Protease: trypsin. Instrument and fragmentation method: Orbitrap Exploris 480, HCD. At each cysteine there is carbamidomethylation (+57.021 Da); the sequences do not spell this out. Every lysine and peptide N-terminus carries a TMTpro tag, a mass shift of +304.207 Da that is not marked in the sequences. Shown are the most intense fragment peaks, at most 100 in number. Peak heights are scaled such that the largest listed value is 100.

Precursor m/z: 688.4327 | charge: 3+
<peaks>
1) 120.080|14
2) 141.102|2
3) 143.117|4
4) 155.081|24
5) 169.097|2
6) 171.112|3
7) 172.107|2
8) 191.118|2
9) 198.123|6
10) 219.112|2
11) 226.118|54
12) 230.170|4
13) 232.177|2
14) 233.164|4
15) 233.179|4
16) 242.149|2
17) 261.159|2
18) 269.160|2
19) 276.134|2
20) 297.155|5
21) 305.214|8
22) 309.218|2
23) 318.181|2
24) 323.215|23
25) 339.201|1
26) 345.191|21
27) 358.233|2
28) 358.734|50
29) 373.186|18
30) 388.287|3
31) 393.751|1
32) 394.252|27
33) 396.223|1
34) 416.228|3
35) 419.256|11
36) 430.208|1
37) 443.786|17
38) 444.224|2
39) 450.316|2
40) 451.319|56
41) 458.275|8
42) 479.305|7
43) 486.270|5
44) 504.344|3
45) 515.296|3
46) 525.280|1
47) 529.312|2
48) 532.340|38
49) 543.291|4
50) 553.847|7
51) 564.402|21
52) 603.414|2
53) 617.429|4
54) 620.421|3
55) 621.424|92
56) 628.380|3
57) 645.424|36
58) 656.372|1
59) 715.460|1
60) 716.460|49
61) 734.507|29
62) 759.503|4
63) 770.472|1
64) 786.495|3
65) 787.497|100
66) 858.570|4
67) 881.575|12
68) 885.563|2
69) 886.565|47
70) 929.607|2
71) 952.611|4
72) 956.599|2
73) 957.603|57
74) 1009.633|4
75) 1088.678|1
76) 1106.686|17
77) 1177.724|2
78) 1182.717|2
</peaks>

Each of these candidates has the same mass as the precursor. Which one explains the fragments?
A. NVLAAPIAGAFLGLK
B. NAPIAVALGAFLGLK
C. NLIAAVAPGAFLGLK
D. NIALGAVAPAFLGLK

NLIAAVAPGAFLGLK, labeled C. Matches among the b and y ions: 9 for A, 10 for B, 18 for C and 10 for D.

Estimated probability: 99%
Ion assignments:
- 787.497: b5
- 621.424: y3
- 957.603: b7
- 451.319: y1
- 226.118: internal-APG
- 716.460: b4
- 886.565: b6
- 532.340: b2
- 645.424: b3
- 734.507: y4
- 155.081: internal-PG
- 564.402: y2
- 373.186: internal-PGAF
- 1106.686: y8
- 120.080: imm F
- 881.575: y5
- 419.256: b1
- 305.214: whole tag
- 553.847: y8++
- 486.270: internal-PGAFL
- 297.155: internal-APGA
- 1009.633: y7
- 858.570: a6
- 233.164: internal-FL-CO
- 952.611: y6
- 617.429: a3
- 543.291: internal-PGAFLG
- 759.503: a5
- 143.117: internal-AV-CO
- 504.344: a2
- 171.112: internal-AV
- 242.149: internal-AAV
- 261.159: internal-FL
- 1182.717: b10
- 1177.724: y9
- 276.134: internal-GAF
- 318.181: internal-FLG
- 219.112: internal-AF
- 929.607: a7
- 191.118: internal-AF-CO
- 603.414: y3-H2O
- 141.102: internal-AP-CO
- 169.097: internal-AP
- 770.472: b5-NH3
- 339.201: internal-AVAP